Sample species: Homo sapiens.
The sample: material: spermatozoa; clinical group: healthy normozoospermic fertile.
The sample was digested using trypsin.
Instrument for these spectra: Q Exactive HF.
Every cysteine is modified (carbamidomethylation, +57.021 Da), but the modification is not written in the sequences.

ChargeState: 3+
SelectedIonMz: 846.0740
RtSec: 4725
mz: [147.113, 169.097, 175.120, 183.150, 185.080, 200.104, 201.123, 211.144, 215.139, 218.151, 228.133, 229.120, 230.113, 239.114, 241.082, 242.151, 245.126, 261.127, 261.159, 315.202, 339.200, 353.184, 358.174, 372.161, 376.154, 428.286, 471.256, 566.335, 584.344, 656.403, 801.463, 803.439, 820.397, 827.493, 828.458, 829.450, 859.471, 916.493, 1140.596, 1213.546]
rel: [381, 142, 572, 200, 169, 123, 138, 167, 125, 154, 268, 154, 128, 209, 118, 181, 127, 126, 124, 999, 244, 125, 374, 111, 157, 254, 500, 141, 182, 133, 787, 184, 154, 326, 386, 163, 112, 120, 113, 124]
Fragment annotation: 147.113 = y1 +K, 218.151 = y2 +A, 315.202 = y3 +P, 428.286 = y4 +I, 656.403 = y6 +VE, 803.439 = y7 +M(+15.99), 228.133 = b2 +IN, 566.335 = b5 +PLQ, 1213.546 = b10, 201.123 = y2-NH3, 376.154 = internal-M(+15.99)VE
Possible sequences:
* INPLQMEEEEFMEIM(+15.99)VEIPAK: highly likely
PTMs: oxidation on M15
Formula: C111H178N24O37S3
Error: +2.2 ppm
Matched intensity: 32%
Cleavages seen: 9 of 20
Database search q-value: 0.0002
Residues the ladder does not order: I1-N2, P3-Q5, M6-E10, F11-I14, V16-E17